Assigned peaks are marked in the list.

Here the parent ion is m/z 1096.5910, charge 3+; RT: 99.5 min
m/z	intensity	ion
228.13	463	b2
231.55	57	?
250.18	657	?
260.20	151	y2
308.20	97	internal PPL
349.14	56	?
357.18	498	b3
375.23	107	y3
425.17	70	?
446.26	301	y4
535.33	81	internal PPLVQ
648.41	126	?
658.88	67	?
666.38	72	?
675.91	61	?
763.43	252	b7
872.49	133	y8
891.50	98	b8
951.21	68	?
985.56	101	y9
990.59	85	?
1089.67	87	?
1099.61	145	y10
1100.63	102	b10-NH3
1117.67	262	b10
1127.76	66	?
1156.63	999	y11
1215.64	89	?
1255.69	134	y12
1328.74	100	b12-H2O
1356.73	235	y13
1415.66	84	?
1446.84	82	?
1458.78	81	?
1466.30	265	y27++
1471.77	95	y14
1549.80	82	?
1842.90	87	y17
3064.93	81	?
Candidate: NLEPPLVQLLTQVNEQDTVGNLNQALADLK
Estimated probability: 99%
Mods: none; Monoisotopic mass: 3286.7409 Da; Precursor mass error: +3.1 ppm; Backbone bonds with an ion: 16 of 29; From protein: Sll0752 protein (sll0752, Q55627); Stretches of unproven order: N1-L2, P4-V7, T11-V13, N14-Q16, N23-L26, L29-K30

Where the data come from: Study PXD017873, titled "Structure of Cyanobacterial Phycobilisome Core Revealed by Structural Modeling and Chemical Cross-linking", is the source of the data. Sample from Synechocystis sp. PCC 6803 substr. GT-S. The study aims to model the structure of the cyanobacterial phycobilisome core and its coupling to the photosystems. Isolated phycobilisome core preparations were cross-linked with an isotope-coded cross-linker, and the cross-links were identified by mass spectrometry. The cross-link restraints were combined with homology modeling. Recorded for this sample: treatment: BS3 chemical cross-linking. Cleavage enzyme: trypsin. Note that the instrument was Q Exactive HF.